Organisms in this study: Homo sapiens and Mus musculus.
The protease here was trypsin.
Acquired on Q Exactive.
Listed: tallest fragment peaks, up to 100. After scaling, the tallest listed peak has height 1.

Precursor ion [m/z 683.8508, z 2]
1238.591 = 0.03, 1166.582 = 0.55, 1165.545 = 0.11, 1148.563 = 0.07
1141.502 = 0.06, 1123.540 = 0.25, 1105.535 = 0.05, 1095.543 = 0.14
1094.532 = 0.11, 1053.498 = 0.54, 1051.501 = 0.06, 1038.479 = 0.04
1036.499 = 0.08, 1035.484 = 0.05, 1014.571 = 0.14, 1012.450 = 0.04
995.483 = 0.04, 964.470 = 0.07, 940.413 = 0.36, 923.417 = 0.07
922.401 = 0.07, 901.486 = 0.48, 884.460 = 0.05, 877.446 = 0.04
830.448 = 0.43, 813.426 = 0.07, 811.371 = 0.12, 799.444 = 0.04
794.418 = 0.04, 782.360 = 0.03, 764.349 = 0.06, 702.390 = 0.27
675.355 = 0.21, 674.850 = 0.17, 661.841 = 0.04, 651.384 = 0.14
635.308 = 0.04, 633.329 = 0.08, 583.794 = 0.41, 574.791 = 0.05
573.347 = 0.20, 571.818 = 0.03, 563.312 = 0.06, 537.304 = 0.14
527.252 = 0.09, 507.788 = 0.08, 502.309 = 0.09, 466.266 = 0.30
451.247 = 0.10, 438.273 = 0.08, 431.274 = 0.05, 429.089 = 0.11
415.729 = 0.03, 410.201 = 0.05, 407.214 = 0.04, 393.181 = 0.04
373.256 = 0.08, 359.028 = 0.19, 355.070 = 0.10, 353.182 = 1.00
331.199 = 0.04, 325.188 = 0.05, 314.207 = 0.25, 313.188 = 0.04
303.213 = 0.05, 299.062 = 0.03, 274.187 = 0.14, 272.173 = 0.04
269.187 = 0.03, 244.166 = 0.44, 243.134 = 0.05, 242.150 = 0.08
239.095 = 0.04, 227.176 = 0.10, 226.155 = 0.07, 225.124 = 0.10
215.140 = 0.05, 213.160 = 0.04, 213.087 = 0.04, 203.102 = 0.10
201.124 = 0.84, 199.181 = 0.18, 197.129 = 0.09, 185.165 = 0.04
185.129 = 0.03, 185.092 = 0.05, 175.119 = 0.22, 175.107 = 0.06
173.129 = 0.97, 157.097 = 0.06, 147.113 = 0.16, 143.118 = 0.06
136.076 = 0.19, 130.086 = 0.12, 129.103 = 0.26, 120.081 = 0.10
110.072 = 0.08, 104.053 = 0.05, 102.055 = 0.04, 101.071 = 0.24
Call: no confident match